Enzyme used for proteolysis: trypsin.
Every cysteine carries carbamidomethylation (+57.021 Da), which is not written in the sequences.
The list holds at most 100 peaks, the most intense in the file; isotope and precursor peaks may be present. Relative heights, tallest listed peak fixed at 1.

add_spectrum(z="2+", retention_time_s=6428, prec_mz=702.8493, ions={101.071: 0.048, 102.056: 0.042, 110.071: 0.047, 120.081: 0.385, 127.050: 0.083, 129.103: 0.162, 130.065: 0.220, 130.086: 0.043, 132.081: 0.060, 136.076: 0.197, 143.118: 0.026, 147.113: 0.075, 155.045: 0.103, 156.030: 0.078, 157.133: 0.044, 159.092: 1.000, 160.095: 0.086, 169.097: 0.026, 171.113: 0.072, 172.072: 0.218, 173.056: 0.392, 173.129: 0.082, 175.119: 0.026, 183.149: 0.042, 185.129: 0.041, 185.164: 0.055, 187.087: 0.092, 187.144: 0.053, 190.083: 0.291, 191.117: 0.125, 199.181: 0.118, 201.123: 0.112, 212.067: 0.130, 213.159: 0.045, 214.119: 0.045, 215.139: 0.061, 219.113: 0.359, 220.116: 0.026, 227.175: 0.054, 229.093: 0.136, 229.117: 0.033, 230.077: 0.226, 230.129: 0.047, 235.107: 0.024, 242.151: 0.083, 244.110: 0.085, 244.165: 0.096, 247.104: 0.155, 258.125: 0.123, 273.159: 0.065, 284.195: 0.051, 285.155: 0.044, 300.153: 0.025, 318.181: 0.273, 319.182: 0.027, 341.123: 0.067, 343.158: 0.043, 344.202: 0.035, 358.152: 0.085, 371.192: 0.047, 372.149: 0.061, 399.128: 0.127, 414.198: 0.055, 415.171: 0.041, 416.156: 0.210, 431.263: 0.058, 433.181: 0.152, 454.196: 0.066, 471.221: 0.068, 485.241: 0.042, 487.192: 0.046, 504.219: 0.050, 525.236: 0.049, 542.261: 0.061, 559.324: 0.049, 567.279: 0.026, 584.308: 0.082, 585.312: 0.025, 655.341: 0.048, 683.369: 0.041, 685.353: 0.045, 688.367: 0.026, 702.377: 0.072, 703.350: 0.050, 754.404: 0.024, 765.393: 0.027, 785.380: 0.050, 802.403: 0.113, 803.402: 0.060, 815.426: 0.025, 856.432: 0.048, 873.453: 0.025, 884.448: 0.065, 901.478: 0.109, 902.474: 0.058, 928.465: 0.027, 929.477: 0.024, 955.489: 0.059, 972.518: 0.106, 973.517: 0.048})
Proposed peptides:
#1 FAVLQENVAWGNG [firm]
PTMs: none
Theoretical neutral mass: 1403.6834 Da
Error: +0.5 ppm
Cleavages seen: 10 of 12
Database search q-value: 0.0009
Source protein: IgGFc-binding protein (FCGBP, Q9Y6R7)
Organism: Homo sapiens
Measured neutral mass: 1403.684 Da
Termini: one end was not made by the enzyme
Residues the ladder does not order: F1-A2, N12-G13
Assigned peaks:
- 101.071: immonium Q
- 102.056: immonium E
- 120.081: immonium F
- 143.118: int(AV-CO)
- 159.092: immonium W
- 160.095: immonium W 13C
- 171.113: int(AV)
- 172.072: y2-H2O
- 173.056: y2-NH3
- 185.164: int(VL-CO)
- 190.083: y2
- 191.117: a2
- 213.159: int(VL)
- 214.119: int(NV)
- 219.113: b2
- 220.116: b2 13C
- 229.093: y3-H2O
- 230.077: y3-NH3
- 230.129: int(AW-CO)
- 242.151: int(LQ)
- 244.110: int(WG)
- 247.104: y3
- 258.125: int(AW)
- 284.195: int(AVL)
- 285.155: int(NVA)
- 318.181: b3
- 319.182: b3 13C
- 343.158: int(ENV)
- 358.152: int(WGN)
- 371.192: int(LQE)
- 372.149: int(QEN)
- 414.198: int(ENVA)
- 415.171: y4-H2O
- 416.156: y4-NH3
- 431.263: b4
- 433.181: y4
- 471.221: int(QENV)
- 487.192: y5-NH3
- 504.219: y5
- 559.324: b5
- 688.367: b6
- 785.380: b7-NH3
- 802.403: b7
- 803.402: b7 13C
- 884.448: b8-NH3
- 901.478: b8
- 902.474: b8 13C
- 955.489: b9-NH3
- 972.518: b9
- 973.517: b9 13C